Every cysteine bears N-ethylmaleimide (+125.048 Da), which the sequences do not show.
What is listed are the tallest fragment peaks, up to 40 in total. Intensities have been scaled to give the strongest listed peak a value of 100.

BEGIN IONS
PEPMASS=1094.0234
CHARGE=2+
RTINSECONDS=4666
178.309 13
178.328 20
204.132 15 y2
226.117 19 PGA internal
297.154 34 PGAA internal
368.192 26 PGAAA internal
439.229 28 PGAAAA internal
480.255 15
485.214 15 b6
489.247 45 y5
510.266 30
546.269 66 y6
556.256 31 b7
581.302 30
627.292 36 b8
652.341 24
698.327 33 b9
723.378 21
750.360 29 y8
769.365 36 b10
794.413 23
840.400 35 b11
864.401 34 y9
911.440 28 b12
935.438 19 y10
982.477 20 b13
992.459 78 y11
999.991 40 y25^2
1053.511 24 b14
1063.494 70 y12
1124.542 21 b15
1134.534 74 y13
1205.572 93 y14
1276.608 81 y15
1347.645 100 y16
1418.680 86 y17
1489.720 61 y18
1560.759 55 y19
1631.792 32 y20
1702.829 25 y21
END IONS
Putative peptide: GMPGAAAAAAAAAAAAGANGFGPGMGK
Estimated probability: 99%
Modifications: none
Calculated mass: 2186.0361 Da
Backbone bonds with an ion: 18 of 26
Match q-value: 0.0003

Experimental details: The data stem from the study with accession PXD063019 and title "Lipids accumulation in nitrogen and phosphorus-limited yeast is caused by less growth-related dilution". Species in the dataset: Yarrowia lipolytica and Rhodotorula toruloides. Sample details: strain: IFO0880; material: cells; method: label-free data-dependent acquisition, Orbitrap Fusion Lumos. The peptides result from digestion with trypsin. The spectra were recorded with HCD fragmentation.